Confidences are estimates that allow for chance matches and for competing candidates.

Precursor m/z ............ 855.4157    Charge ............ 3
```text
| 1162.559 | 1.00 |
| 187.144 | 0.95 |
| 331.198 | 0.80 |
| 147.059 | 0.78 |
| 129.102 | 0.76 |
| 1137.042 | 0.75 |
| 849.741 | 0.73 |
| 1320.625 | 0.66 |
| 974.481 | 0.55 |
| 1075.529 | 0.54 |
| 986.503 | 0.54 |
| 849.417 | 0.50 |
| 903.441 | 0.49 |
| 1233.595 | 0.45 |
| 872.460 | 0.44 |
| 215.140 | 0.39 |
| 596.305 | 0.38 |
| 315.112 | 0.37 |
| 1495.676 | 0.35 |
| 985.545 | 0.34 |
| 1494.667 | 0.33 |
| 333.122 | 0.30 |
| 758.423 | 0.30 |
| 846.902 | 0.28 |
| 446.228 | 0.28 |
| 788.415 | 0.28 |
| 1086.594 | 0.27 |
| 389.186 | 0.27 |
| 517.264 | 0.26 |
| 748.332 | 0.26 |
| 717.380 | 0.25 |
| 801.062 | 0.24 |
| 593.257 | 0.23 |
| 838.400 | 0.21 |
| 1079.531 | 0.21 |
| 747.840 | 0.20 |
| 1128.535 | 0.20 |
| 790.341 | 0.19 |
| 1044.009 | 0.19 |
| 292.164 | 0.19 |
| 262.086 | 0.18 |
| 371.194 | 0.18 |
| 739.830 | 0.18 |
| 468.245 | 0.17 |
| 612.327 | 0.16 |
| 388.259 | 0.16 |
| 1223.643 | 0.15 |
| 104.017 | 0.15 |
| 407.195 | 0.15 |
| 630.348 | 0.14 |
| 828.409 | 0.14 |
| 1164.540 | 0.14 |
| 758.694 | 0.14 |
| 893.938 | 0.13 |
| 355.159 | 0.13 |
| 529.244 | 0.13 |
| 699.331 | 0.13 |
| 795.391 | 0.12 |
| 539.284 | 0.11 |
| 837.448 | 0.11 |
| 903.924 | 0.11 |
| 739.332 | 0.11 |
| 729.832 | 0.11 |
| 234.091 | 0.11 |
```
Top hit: YKDADGKNQFC(pam)HTLNGSGTALPR - 35%
Observed mass: 2563.225 Da
Peak labels: b2 at 292.164, y8-17^2 at 371.194, b3-18 at 389.186, b3 at 407.195, b5 at 593.257, y12^2 at 612.327, b12^2 at 739.830, y8 at 758.423, b13^2 at 790.341, y22^3 at 801.062, y15-17^2 at 828.409, b14^2 at 846.902, parent-18^3 at 849.417, parent-17^3 at 849.741, y9 at 872.460, y16^2 at 893.938, b15^2 at 903.924, y10 at 985.545, y18^2 at 986.503, y19^2 at 1044.009, y20^2 at 1079.531, y11 at 1086.594, y21-17^2 at 1128.535, y21^2 at 1137.042, y12 at 1223.643

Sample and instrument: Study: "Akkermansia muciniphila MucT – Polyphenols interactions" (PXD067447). The origin of the sample is Akkermansia muciniphila ATCC BAA-835. Experimental condition: strain: MucT (ATCC BAA-835); material: cells; medium: basal medium; treatment: vehicle control; time: 12 h. The peptides come from proteins digested with trypsin. Instrument used: Orbitrap Exploris 480. Fragmentation used: HCD.